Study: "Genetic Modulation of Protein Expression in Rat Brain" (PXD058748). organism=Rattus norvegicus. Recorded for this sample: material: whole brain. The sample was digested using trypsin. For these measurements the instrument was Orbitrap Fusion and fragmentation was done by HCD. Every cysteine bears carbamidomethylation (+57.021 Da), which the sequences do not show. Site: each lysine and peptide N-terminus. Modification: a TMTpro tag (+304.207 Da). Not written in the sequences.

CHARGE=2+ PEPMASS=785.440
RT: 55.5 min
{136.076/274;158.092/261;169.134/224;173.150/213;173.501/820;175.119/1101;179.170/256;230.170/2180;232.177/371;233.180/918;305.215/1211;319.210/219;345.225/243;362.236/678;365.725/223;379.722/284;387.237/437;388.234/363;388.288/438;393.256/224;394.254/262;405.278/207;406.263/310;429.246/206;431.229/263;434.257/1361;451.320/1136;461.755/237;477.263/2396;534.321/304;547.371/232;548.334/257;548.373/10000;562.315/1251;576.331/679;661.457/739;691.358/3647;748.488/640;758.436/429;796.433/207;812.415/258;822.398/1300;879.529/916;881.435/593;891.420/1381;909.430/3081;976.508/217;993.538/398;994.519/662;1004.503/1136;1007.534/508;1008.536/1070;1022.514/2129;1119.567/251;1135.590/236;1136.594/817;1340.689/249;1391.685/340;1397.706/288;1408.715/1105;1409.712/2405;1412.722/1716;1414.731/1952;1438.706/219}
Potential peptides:
  GDVDMSLPK | 99%
Calculated mass: 1568.8729 Da
Explained intensity: 56%
Backbone bonds with an ion: 8 of 8
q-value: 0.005
Order not shown by the fragments: none
What each peak is:
mz,ion
548.373,y2
691.358,b4
909.430,b6
477.263,b2
1022.514,b7
891.420,b6-H2O
822.398,b5
305.215,tag ion
451.320,y1
1004.503,b7-H2O
879.529,y5
661.457,y3
576.331,b3
362.236,b1
994.519,a7
748.488,y4
881.435,a6
548.334,a3
1119.567,b8
Probable co-eluting peptide: EQPVYAMTGLR (2+, m/z 784.93): y1 175.119, y3 345.225, b2 562.315, b4 758.436, y9 1007.534, y10 1135.590